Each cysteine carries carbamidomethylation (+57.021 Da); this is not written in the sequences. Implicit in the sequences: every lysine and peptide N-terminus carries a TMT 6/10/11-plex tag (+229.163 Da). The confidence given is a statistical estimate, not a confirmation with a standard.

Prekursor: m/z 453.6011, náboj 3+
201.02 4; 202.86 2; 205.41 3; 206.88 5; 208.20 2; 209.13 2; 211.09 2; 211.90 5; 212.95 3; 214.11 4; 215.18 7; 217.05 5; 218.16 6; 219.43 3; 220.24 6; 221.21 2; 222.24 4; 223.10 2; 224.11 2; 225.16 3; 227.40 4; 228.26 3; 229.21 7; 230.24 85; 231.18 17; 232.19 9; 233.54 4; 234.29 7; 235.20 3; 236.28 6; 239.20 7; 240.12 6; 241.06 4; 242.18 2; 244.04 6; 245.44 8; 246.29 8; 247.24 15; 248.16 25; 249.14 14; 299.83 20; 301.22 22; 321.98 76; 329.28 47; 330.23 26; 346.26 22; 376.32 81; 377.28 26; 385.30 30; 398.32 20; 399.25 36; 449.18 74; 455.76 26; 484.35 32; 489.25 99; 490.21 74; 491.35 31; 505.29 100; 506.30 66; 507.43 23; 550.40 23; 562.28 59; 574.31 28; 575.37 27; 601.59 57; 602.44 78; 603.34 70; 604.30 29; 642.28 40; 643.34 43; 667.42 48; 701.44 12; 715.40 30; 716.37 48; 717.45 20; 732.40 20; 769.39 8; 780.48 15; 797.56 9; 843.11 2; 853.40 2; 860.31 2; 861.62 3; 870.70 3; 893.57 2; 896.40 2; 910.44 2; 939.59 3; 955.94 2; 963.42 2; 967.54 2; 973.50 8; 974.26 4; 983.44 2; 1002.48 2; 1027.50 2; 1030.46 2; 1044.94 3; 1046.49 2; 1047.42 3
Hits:
1. RLQGLLGCGR (prob. 0.99)
Mods: only the fixed ones | Molecular formula: C54[13C]4H104N19[15N]O15S | Calculated monoisotopic mass: 1357.7815 Da | Precursor neutral mass: 1357.781 Da
Fragment assignments:
ion	m/z
y4	449.18
y5	562.28
b5++	399.25
b7++	484.35
b6++	455.76
y7	732.40
b5	797.56
y9	973.50
y2-H2O	214.11
y8	860.31
b7	967.54

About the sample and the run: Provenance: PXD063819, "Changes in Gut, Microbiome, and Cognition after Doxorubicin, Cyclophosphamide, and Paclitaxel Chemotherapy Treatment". Organism(s): Mus musculus. The peptides come from proteins digested with trypsin. MS used: Orbitrap Eclipse. Low-resolution MS/MS; allow 0.5 m/z on fragment masses.